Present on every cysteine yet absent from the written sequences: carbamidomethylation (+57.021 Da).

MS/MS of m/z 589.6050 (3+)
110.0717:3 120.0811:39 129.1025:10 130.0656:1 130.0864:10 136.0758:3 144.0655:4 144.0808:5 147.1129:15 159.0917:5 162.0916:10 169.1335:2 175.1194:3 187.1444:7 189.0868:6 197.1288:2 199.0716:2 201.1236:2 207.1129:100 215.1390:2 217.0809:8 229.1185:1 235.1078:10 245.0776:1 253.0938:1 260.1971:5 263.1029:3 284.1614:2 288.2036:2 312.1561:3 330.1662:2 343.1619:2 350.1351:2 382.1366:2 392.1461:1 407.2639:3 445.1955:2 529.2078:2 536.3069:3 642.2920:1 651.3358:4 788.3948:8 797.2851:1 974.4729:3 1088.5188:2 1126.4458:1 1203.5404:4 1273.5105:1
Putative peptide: SFDTLDNWHDEFLK - confident, 99%
Mods: none
Error: -0.9 ppm
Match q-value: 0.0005
Neutral mass: 1765.793 Da
Order not fixed by the main ion series: S1-F2, T4-L5
Fragment matches: imm. H at 110.0717, imm. F at 120.0811, y1-H2O at 129.1025, y1-NH3 at 130.0864, y1 at 147.1129, imm. W at 159.0917, internal TL-CO at 187.1444, internal DT-CO at 189.0868, internal TL-H2O at 197.1288, internal DT-H2O at 199.0716, internal LD-CO at 201.1236, a2 at 207.1129, internal TL at 215.1390, internal DT at 217.0809, internal LD at 229.1185, b2 at 235.1078, internal DE at 245.0776, internal HD at 253.0938, y2 at 260.1971, internal FD at 263.1029, internal DTL-H2O at 312.1561, internal DTL at 330.1662, internal LDN at 343.1619, b3 at 350.1351, internal HDE at 382.1366, internal DEF at 392.1461, y3 at 407.2639, internal DTLD at 445.1955, internal HDEF at 529.2078, y4 at 536.3069, y5 at 651.3358, y6 at 788.3948, y7 at 974.4729, y8 at 1088.5188, y9 at 1203.5404

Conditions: The digest was prepared with trypsin. Measurements were performed with Q Exactive as the instrument.